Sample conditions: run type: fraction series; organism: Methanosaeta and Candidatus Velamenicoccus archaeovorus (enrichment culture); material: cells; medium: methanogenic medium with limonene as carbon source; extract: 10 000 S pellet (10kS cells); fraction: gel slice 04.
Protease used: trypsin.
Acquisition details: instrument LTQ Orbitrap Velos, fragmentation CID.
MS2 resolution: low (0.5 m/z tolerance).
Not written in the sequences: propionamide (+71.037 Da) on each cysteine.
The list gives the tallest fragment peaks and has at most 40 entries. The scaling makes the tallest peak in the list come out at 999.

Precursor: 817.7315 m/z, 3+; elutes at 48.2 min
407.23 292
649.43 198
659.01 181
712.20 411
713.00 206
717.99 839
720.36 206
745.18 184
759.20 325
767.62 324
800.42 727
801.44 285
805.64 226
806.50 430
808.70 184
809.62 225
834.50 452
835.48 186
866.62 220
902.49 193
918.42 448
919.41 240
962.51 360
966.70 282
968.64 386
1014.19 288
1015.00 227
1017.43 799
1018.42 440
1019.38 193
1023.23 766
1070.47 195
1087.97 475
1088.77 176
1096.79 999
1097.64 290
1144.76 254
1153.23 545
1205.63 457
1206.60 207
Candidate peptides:
* YGSSHSDAIVTQDQQNAELFLK, probability 0.99
Formula: C106H163N29O38; Precursor error: +0.5 ppm; Matched intensity: 69%; Backbone bonds with an ion: 12 of 21; Observed mass: 2450.173 Da; Residues whose order the peaks leave open: G2-I9, T11-Q12, D13-Q14
Peak annotations: y(3) (407.23), y(5) (649.43), y(6) (720.36), y(7) (834.50), y(8) (962.51), y(10) (1205.63), y(12)²⁺ (717.99), y(13)²⁺ (767.62), y(21)²⁺ (1144.76), b(9) (918.42), b(10) (1017.43), b(14)²⁺ (745.18), b(15)²⁺ (809.62), b(16)²⁺ (866.62), b(18)²⁺ (966.70), b(19)²⁺ (1023.23), b(20)²⁺ (1096.79), b(21)²⁺ (1153.23), b(15)-H2O²⁺ (800.42), b(19)-H2O²⁺ (1014.19), y(7) iso1 (835.48), b(9) iso1 (919.41), b(10) iso1 (1018.42), y(10) iso1 (1206.60)